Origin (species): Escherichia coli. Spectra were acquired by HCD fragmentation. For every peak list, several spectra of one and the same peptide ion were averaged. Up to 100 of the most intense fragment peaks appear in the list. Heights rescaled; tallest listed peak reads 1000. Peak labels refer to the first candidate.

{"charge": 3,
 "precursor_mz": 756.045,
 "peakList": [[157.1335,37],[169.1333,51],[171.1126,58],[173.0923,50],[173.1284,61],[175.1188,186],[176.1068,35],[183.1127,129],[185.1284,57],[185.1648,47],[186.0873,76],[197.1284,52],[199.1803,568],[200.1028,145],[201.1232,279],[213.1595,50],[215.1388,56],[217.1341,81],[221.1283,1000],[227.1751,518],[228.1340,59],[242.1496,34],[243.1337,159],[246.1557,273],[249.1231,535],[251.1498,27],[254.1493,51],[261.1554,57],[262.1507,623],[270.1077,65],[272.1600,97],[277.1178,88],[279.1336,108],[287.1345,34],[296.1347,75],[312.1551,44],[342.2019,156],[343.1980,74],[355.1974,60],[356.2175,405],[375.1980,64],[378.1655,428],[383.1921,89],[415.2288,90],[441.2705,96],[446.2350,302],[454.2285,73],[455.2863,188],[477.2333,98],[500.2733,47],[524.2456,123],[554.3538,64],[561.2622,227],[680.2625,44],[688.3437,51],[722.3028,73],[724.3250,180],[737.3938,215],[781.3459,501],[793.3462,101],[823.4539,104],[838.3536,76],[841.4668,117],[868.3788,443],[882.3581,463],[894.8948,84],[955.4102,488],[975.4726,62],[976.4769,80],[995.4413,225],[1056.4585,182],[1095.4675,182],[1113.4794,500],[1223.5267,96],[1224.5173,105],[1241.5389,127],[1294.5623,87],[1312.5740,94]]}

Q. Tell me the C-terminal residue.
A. Arginine (R)

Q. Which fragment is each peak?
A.
  199.18 a2
  227.18 b2
  781.35 y7
  1113.48 y11
  955.41 y9
  868.38 y8
  356.22 b3
  446.24 y4
  246.16 y2
  561.26 y5
  455.29 b4
  175.12 y1
  1056.46 y10
  1095.47 y11-H2O
  724.33 y6
  243.13 internal LE
  342.20 internal LEV
  200.10 internal AQ
  1241.54 y12
  841.47 b8
  1224.52 y12-NH3
  823.45 b8-H2O
  272.16 internal TGL
  1223.53 y12-H2O
  441.27 internal LEVV
  1312.57 y13
  1294.56 y13-H2O
  186.09 internal QG
  343.20 internal TGLA
  375.20 y3
  554.35 b5
  171.11 internal GL
  185.13 internal LA
  215.14 internal LE-CO
  254.15 internal TGL-H2O
  157.13 internal LA-CO
  287.13 internal QGT
  242.15 internal GLA

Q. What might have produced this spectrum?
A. ILEVVETGLAQGTSSGYDAEAR [99%]

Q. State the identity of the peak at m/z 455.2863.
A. m/z 455.2863 is identified as b4, representing the first 4 residues (ILEV), charge 1+.

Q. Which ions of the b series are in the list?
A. b2, b3, b4, b5 and b8.